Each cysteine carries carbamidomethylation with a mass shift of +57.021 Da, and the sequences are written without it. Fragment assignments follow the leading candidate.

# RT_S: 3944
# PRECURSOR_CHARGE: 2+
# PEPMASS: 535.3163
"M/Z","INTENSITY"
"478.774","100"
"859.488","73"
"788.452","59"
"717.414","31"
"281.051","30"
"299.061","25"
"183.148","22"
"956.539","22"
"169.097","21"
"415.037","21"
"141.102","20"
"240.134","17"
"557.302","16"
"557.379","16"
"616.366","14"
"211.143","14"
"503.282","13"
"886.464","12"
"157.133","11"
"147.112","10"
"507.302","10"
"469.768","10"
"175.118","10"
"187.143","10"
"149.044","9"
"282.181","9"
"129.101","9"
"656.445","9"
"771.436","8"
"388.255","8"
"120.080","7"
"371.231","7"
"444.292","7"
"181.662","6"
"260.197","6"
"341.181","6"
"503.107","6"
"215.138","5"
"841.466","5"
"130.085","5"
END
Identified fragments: y1 = 147.112; y2 = 260.197; y3 = 388.255; y4 = 503.282; y5 = 616.366; y6 = 717.414; y7 = 788.452; y8 = 859.488; y9 = 956.539; y9(2+) = 478.774; b2 = 211.143; b3 = 282.181; y1-18 = 129.101; y1-17 = 130.085; y3-17 = 371.231; y9-18(2+) = 469.768; a2 = 183.148; int(PA-28) = 141.102; int(PA) = 169.097; int(TI-28) = 187.143; int(TI) = 215.138; int(PAA) = 240.134; int(PAAT) = 341.181
Peptide call: LPAATIDQLK
Conf.: secure
Mods: none
Formula: C48H84N12O15
Calculated monoisotopic mass: 1068.6179 Da
Precursor error: +0.1 ppm
Share of listed intensity explained: 70%
Cleavages seen: 9 of 9
Source protein: Cell surface glycolipoprotein MPT83 (mpt83, P9WNF3)
Location: 135-144
Species: Mycobacterium tuberculosis
Stretches of unproven order: none

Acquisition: Organism of origin: Mycobacterium tuberculosis H37Rv. The digest was prepared with trypsin. Instrument: Orbitrap Eclipse.